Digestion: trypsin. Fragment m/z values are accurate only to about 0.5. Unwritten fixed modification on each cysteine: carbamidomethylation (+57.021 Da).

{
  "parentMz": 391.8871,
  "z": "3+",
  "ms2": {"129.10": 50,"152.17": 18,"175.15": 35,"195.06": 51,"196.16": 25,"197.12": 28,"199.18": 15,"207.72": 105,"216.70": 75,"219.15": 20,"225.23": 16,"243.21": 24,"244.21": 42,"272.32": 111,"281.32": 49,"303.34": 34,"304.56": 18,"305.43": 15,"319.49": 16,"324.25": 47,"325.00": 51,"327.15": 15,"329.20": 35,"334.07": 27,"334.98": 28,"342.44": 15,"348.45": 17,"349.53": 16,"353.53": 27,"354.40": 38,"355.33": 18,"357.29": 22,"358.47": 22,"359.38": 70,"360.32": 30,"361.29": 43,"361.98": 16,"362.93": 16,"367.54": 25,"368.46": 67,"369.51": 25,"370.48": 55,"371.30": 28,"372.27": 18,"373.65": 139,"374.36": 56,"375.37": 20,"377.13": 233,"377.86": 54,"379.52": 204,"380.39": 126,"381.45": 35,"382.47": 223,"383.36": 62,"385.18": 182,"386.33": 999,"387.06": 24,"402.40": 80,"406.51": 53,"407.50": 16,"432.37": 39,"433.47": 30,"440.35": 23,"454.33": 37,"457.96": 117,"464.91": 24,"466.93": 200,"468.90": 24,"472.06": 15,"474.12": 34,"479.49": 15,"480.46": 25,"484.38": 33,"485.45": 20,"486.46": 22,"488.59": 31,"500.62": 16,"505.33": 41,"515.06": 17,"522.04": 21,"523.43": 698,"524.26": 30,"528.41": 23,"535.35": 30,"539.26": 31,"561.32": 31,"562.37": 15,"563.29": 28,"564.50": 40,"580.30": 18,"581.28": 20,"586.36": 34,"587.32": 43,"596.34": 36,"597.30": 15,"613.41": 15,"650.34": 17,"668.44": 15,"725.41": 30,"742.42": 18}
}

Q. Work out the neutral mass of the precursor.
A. Multiplying (m/z − 1.00728) by 3 gives a neutral mass of 1172.639 Da.

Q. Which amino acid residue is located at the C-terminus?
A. Arginine, i.e. R.

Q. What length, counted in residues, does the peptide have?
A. 9 residues in total.

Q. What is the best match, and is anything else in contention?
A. KLELEEEKR - almost certain

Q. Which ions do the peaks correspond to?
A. y1 at 175.15; y4-H2O 2+ at 272.32; y2 at 303.34; y6 2+ at 402.40; y3 at 432.37; y7-H2O 2+ at 457.96; y7 2+ at 466.93; b4 at 484.38; y8 2+ at 523.43; y4 at 561.32; y4 13C at 562.37